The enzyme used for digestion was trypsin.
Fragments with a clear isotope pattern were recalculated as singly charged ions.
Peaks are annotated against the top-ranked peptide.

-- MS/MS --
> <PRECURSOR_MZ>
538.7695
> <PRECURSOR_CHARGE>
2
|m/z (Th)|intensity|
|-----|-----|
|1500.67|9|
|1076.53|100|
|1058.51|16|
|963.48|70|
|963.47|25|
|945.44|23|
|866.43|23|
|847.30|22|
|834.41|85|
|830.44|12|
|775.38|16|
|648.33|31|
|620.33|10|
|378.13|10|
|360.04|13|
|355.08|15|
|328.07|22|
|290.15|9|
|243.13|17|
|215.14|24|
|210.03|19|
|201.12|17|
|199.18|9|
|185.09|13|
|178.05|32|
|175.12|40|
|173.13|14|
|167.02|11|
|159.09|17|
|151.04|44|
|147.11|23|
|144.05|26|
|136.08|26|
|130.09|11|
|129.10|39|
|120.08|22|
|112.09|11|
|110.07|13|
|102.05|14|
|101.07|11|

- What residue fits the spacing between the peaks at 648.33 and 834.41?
  With a residue mass of 186.08, tryptophan (W) matches the gap of 186.08.

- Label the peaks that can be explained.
  834.41  y6
175.12  y1
648.33  y5
215.14  a2
945.44  y7-H2O
243.13  b2
159.09  immonium W
102.05  immonium E
112.09  immonium R-NH3

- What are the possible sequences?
  IEWSKEER (90%)